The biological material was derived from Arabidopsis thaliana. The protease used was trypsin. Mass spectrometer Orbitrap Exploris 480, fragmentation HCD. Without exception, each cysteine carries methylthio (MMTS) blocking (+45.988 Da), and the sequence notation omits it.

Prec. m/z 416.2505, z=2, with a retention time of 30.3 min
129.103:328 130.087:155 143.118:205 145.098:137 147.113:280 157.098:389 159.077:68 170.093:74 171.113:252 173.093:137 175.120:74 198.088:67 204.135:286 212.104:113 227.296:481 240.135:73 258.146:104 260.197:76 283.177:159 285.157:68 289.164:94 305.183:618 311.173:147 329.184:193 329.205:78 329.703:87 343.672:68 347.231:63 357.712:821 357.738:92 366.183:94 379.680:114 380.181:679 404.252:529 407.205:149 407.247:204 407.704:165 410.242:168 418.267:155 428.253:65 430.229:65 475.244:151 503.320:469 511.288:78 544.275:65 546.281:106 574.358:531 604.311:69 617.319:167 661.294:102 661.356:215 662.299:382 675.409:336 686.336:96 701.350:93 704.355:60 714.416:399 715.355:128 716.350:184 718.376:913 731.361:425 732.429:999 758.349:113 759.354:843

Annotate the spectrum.
y1 147.11
y2 204.14
y3 305.18
y4 404.25
y5 503.32
y6 574.36
y7 675.41
y8 732.43
b2 157.10
b3 258.15
b4 329.18
b5 428.25
y1-17 130.09
y7-18^2 329.21
y8-18 714.42
y8-18^2 357.71
b3-18 240.14
b4-18 311.17
b5-18 410.24
a2 129.10
parent-18^2 407.25
internal AV-28 143.12
internal TA-28 145.10
internal GT 159.08
internal AV 171.11
internal TA 173.09

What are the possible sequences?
{"VGTAVVTGK": "firm"}

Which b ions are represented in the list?
b2, b3, b4 and b5.

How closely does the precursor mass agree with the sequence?
m/z calculated: 416.2504. Resulting error: +0.3 ppm.

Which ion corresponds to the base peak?
m/z 732.429 corresponds to y8, i.e. the last 8 residues (GTAVVTGK), charge 1+.